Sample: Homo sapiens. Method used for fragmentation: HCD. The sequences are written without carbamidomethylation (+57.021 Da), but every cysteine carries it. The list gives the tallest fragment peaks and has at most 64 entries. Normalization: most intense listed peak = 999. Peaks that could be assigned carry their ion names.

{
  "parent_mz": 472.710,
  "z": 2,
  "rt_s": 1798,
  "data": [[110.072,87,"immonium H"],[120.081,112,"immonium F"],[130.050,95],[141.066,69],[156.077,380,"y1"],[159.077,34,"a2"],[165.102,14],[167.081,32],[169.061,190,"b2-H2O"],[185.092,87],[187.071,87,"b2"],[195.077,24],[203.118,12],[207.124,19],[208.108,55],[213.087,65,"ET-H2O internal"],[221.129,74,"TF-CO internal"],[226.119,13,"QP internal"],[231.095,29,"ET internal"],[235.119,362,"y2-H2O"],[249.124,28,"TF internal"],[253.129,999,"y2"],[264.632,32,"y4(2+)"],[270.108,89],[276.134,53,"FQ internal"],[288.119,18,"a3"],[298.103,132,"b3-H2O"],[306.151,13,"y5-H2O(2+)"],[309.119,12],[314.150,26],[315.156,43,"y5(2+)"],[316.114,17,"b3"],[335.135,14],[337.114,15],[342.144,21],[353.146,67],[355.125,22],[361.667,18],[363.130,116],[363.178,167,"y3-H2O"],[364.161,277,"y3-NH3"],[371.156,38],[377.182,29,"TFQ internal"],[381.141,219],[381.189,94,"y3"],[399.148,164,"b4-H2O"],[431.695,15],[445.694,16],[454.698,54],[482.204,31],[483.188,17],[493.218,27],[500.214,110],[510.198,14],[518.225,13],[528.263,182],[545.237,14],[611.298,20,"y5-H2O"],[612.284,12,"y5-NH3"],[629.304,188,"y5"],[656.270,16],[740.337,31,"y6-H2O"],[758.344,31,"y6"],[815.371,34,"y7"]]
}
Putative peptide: EGETFQPH - very high, 99%
Mods: none
Explained intensity: 71%
Cleavages seen: 7 of 7
Protein: CCN family member 5 (CCN5, O76076)
Protein positions: 109-116
Organism: Homo sapiens
Observed mass: 943.405 Da